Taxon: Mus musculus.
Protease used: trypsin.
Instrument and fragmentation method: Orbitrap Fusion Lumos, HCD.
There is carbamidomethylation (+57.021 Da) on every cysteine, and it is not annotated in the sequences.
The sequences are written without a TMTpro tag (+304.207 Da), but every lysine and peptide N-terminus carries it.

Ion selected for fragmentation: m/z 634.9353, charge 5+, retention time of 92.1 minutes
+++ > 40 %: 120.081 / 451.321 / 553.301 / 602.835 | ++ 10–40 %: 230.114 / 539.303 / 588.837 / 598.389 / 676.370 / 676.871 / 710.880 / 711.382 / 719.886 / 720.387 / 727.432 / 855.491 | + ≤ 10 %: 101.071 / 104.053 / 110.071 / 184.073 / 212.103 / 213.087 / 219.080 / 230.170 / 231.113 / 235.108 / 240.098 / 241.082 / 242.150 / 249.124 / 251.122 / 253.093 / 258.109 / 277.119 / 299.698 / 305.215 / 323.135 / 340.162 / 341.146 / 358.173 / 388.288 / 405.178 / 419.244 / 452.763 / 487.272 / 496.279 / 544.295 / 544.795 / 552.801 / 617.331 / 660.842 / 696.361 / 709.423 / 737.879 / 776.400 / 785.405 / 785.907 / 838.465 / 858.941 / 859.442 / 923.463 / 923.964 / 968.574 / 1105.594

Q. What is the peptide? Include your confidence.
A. RIEGGSSNVFSMFEQTQIQEFK (99%)

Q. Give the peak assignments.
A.
553.301 b8^2
120.081 imm F
602.835 b9^2
451.321 y1
598.389 y2
711.382 b11-H2O^2 isotope
710.880 b11-H2O^2
720.387 b11^2 isotope
719.886 b11^2
727.432 y3
676.871 b10^2 isotope
676.370 b10^2
855.491 y4
230.114 QT internal
1105.594 b8
838.465 y4-NH3
496.279 b7^2
785.907 b12^2 isotope
104.053 imm M
277.119 FE internal
212.103 QT-H2O internal
776.400 b12-H2O^2
785.405 b12^2
101.071 imm Q
258.109 EQ internal
240.098 EQ-H2O internal
968.574 y5
405.178 FEQ internal
859.442 b13^2 isotope
923.964 b14^2 isotope
419.244 y4-H2O^2
340.162 QTQ-H2O internal
242.150 QI internal
544.795 b8-H2O^2 isotope
249.124 FE-CO internal
235.108 FS internal
709.423 y3-H2O
305.215 cleaved tag
923.463 b14^2
544.295 b8-H2O^2
299.698 y2^2
487.272 b7-H2O^2
358.173 QTQ internal
452.763 b6^2
858.941 b13^2
219.080 SM internal

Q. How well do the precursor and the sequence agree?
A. Theoretical m/z = 634.9345, thus error = +1.2 ppm.

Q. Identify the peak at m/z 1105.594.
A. The peak at m/z 1105.594 is b8: the first 8 residues (RIEGGSSN), charge 1+.